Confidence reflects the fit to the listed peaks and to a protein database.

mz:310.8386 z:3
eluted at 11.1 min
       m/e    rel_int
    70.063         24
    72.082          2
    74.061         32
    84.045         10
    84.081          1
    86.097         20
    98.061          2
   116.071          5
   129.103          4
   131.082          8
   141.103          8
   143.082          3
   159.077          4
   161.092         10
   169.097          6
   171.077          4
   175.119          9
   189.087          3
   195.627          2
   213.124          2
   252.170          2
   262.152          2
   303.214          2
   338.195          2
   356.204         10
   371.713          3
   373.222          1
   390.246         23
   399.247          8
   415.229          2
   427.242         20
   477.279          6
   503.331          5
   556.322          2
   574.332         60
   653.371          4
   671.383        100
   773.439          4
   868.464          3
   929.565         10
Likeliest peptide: TSAPPSKSR (99%)
Mods: none
Formula: C38H67N13O14
Monoisotopic mass: 929.4930 Da
Precursor error: +1.0 ppm
Backbone bonds with an ion: 8 of 8
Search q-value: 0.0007
Organism: Homo sapiens
Measured neutral mass: 929.494 Da
Interpreted peaks: 74.061: a1, 84.081: immonium K-NH3, 131.082: internal SA-CO, 141.103: internal AP-CO, 159.077: internal SA, 161.092: a2, 169.097: internal AP, 171.077: b2-H2O, 175.119: y1, 189.087: b2, 195.627: y3²⁺, 262.152: y2, 371.713: y7²⁺, 373.222: y3-NH3, 390.246: y3, 415.229: y8²⁺, 477.279: y4, 556.322: y5-H2O, 574.332: y5, 653.371: y6-H2O, 671.383: y6

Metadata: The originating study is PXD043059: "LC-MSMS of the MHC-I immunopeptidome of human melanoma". Source species: Homo sapiens. Experimental condition: extract: MHC class I immunoprecipitated peptides. No protease was added before measurement. Run on orbitrap.